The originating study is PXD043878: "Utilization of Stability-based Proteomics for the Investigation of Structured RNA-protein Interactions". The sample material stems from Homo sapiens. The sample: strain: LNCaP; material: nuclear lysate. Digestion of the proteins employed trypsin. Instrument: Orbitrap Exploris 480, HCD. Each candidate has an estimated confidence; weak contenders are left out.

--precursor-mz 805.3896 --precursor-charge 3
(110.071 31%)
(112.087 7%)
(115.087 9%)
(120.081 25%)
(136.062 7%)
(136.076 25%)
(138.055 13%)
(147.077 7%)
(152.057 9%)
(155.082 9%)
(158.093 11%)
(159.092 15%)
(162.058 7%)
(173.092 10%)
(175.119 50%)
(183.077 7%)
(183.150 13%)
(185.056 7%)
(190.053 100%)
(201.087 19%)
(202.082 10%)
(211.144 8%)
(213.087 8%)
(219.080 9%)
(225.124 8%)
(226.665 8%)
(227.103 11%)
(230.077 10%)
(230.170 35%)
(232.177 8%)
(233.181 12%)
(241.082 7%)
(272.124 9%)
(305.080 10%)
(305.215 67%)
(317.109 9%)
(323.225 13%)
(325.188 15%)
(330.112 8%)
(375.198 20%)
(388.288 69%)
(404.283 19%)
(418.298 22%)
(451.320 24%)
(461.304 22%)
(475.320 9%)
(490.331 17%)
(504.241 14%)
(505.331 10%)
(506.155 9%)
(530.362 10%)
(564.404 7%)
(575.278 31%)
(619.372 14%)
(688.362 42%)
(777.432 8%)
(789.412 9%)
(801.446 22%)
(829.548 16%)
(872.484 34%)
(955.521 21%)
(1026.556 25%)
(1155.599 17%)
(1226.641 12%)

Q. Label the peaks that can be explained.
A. 175.119 y1+ +R; 375.198 y3+ +AE; 504.241 y4+ +E; 575.278 y5+ +A; 688.362 y6+ +L; 801.446 y7+ +L; 872.484 y8+ +A; 190.053 b1+ +[Acetyl]-M[Oxidation]; 305.080 b2+ +D; 506.155 b4+ +NS; 158.093 y1-NH3+; 955.521 y9-CH4SO+; 1026.556 y10-CH4SO+; 1155.599 y11-CH4SO+; 1226.641 y12-CH4SO+; 241.082 b2-CH4SO+; 162.058 a1+; 272.124 int. AEA; 317.109 int. DNS; 619.372 int. GK[TMTpro]E; 112.087 imm R-NH3; 305.215 intact tag

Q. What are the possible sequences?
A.
* [Acetyl]-M[Oxidation]DNSGK[TMTpro]EAEAM[Oxidation]ALLAEAER: 99%

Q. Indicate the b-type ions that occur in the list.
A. b1, b2 and b4.

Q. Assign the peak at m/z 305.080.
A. m/z 305.080, ion b2+, the first 2 residues (MD), charge 1+.